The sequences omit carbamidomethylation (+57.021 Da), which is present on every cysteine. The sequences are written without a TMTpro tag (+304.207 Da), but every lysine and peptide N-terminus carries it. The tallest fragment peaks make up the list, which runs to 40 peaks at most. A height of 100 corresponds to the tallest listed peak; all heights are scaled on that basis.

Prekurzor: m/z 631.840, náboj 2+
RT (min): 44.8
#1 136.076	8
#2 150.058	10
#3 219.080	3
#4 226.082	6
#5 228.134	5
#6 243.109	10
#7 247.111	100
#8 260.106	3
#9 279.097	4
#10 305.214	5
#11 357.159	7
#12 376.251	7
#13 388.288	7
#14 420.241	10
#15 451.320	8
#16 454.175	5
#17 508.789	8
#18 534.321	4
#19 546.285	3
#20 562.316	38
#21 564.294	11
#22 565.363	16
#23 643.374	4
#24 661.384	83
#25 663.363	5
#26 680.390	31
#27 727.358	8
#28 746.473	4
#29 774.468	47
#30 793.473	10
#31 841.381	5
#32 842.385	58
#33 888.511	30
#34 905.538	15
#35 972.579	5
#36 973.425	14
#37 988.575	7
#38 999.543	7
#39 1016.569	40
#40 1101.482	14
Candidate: AGEVINQPM
Estimated confidence: near certain
Also possible: none
PTMs: only the fixed ones | Intensity explained: 61% | Bond coverage: 7 of 8 | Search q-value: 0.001 | Taxon: Mus musculus | Peptide ends: one end was not made by the enzyme | Residues the ladder does not order: G2-E3
Assigned peaks:
  247.11 y2+
  661.38 b4+
  774.47 b5+
  1016.57 b7+
  562.32 b3+
  888.51 b6+
  243.11 internal-NQ
  150.06 y1+
  376.25 b1+
  357.16 y3-H2O+
  999.54 b7-NH3+
  988.58 a7+
  228.13 internal-IN
  305.21 intact tag
  534.32 a3+
  746.47 a5+
  643.37 b4-H2O+

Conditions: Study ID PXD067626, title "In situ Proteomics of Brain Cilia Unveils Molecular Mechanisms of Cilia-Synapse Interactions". Organism: Mus musculus. Conditions of this sample: extract: streptavidin-enriched biotinylated proteins; fraction: fraction 3. The digesting enzyme was trypsin. Fragmented by HCD.